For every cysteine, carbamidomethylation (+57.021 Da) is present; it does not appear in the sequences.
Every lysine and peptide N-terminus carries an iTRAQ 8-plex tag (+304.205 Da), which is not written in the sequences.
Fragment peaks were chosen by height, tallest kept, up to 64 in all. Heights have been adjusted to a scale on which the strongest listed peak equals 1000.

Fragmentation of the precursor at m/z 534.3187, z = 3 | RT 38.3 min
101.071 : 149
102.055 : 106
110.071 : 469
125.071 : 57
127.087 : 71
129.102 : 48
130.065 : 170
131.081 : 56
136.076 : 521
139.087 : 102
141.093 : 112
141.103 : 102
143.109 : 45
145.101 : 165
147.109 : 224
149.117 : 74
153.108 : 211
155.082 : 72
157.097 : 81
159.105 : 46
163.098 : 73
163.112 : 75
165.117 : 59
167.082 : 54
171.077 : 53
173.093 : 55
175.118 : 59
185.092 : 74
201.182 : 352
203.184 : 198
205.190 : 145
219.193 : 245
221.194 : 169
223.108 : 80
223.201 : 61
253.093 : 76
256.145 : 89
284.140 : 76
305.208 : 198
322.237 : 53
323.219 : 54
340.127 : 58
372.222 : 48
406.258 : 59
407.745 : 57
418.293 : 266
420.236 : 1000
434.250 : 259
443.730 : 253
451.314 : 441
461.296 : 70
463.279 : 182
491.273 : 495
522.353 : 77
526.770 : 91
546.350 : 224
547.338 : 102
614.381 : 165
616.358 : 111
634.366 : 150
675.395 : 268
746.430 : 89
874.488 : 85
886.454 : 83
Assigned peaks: immonium Q (101.071); immonium E (102.055); immonium Y (136.076); cleaved tag (305.208); b1+ (418.293); y1+ (451.314); b2+ (546.350); y2+ (614.381); b3+ (675.395); b4+ (746.430); b5+ (874.488)
Likeliest peptide: LQEAQLYK (0.99)
Mods: only the fixed ones
Chemical formula: C59[13C]14H121N17[15N]2O20
Precursor mass error: -6.4 ppm
Bond coverage: 7 of 7
Neutral mass: 1599.934 Da
Order taken from the database: none

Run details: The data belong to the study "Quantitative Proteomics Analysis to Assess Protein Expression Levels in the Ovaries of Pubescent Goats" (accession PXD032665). Organism of origin: Capra hircus. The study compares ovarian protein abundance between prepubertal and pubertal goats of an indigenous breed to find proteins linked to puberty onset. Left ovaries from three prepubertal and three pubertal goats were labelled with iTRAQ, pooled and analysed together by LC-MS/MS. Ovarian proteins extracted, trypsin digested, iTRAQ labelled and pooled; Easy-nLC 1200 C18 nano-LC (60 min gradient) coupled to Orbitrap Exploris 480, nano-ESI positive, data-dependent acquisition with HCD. The sample: strain: Anhui white goat; material: ovary; itraq mix: prepubertal and pubertal ovaries. Enzyme used for proteolysis: trypsin.